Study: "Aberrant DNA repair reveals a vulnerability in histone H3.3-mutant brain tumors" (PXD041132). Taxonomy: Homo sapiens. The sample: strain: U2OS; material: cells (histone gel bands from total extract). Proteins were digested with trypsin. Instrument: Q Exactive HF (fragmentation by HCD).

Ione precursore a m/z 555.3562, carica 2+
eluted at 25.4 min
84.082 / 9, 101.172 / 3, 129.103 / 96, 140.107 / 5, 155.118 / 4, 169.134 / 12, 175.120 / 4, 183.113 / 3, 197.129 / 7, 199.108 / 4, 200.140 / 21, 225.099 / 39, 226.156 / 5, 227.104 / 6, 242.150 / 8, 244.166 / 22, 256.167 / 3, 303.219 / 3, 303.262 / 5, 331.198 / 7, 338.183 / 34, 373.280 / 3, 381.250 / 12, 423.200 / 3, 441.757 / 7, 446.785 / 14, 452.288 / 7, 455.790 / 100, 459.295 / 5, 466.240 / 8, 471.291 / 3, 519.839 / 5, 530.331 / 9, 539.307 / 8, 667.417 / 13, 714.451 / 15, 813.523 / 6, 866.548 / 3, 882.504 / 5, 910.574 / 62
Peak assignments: 84.082: imm(K-NH3); 129.103: y_1-H2O; 169.134: internal PV-CO; 183.113: b_2-NH3; 197.129: internal PV; 200.140: b_2; 226.156: y_2-H2O; 244.166: y_2; 256.167: internal K[Propionyl]A; 381.250: internal PVK[Propionyl]; 446.785: y_8-H2O^2; 452.288: internal PVK[Propionyl]A; 455.790: y_8^2; 459.295: y_4; 471.291: internal K[Propionyl]ASK; 519.839: y_9^2; 530.331: y_5; 667.417: internal PVK[Propionyl]ASK; 714.451: y_6; 813.523: y_7; 866.548: b_8; 910.574: y_8
First choice: AKPVK[Propionyl]ASKPK
ID confidence: 0.90
Modifications: propionylation on K5
Mass error: +0.9 ppm
Bond coverage: 7 of 9
From protein: Histone H1.0 (H1-0, P07305)